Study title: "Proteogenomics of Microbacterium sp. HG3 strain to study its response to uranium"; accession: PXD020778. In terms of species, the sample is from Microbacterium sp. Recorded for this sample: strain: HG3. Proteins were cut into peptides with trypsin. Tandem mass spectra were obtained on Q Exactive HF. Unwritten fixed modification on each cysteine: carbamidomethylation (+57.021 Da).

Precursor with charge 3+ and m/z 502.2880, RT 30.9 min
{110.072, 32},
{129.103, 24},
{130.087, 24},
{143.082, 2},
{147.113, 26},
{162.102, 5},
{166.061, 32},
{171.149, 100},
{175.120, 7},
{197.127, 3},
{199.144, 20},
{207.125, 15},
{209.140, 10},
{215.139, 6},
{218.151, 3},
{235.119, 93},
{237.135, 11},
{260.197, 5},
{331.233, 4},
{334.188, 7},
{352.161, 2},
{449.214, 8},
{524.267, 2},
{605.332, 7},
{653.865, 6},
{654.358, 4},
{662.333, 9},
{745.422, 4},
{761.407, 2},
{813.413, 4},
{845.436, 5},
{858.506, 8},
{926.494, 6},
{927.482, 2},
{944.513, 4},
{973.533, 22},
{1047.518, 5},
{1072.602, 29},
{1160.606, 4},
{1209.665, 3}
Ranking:
  VVPHVDLEREALK (confidence 99%)
Modifications: none | Chemical formula: C67H113N19O20 | Theoretical neutral mass: 1503.8409 Da | Precursor mass error: +0.8 ppm | Bond coverage: 9 of 12 | Observed mass: 1503.842 Da | Order taken from the database: E8-E10
Explained peaks:
147.113 y1
260.197 y2
331.233 y3
745.422 y6
858.506 y7
973.533 y8
1072.602 y9
1209.665 y10
605.332 y10++
653.865 y11++
199.144 b2
129.103 y1-H2O
130.087 y1-NH3
171.149 a2
197.127 int(VP)
207.125 int(PH-CO)
209.140 int(HV-CO)
235.119 int(PH)
237.135 int(HV)
334.188 int(VPH)
352.161 int(HVD)
449.214 int(PHVD)
110.072 Imm-H